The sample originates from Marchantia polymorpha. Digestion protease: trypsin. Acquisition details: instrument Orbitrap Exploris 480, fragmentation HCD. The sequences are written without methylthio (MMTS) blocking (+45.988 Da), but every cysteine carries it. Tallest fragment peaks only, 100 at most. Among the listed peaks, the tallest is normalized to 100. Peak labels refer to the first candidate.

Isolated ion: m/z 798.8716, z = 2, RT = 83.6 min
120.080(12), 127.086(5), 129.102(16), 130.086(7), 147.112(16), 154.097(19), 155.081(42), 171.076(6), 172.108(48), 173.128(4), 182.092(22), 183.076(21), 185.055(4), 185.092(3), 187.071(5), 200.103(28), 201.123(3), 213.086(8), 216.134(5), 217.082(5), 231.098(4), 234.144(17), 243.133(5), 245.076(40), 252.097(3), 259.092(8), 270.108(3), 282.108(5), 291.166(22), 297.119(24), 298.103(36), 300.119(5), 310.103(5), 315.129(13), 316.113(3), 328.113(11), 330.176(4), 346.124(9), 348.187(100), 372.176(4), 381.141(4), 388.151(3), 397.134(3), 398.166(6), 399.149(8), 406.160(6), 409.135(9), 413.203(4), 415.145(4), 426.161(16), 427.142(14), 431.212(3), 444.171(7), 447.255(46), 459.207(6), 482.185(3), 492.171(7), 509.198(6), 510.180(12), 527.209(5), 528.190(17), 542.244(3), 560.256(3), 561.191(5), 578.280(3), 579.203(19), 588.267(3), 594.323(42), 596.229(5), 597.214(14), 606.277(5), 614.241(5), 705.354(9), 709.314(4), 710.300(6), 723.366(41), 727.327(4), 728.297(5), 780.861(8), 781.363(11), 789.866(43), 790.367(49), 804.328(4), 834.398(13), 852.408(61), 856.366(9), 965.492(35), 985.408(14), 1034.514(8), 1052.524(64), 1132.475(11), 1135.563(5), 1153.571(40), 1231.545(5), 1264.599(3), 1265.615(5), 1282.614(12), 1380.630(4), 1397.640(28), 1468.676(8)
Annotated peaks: 120.080 imm F; 129.102 y1-H2O; 130.086 y1-NH3; 147.112 y1; 172.108 a2; 173.128 int(SL-CO); 182.092 b2-H2O; 183.076 b2-NH3; 187.071 int(AD); 200.103 b2; 201.123 int(SL); 213.086 int(ET-H2O); 216.134 y2-H2O; 217.082 int(DE-CO); 231.098 int(ET); 234.144 y2; 243.133 int(LE); 245.076 int(DE); 259.092 int(EE); 291.166 y3; 297.119 b3-H2O; 298.103 b3-NH3; 315.129 b3; 316.113 int(ADE); 328.113 int(DET-H2O); 330.176 y4-H2O; 346.124 int(DET); 348.187 y4; 372.176 int(LEE); 388.151 int(EEF-H2O); 406.160 int(EEF); 426.161 b4-H2O; 427.142 b4-NH3; 431.212 int(ETSL); 444.171 b4; 447.255 y5; 459.207 int(SLEE); 527.209 b5-H2O; 528.190 b5-NH3; 594.323 y6; 614.241 b6-H2O; 705.354 y7-H2O; 723.366 y7; 727.327 b7-H2O; 789.866 parent-H2O++; 790.367 parent-H2O++ iso1; 834.398 y8-H2O; 852.408 y8; 856.366 b8-H2O; 965.492 y9; 985.408 b9-H2O; 1034.514 y10-H2O; 1052.524 y10; 1132.475 b10-H2O; 1135.563 y11-H2O; 1153.571 y11; 1231.545 b11-H2O; 1264.599 y12-H2O; 1282.614 y12; 1397.640 y13; 1468.676 y14
Proposed peptides:
- QADETSLEEFVGGSK [99%]
Molecular formula: C67H105N17O28
Theoretical neutral mass: 1595.7315 Da
Intensity explained: 81%
Bonds covered: 14 of 14
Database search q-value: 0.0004
Neutral mass: 1595.729 Da
Residues whose order the peaks leave open: none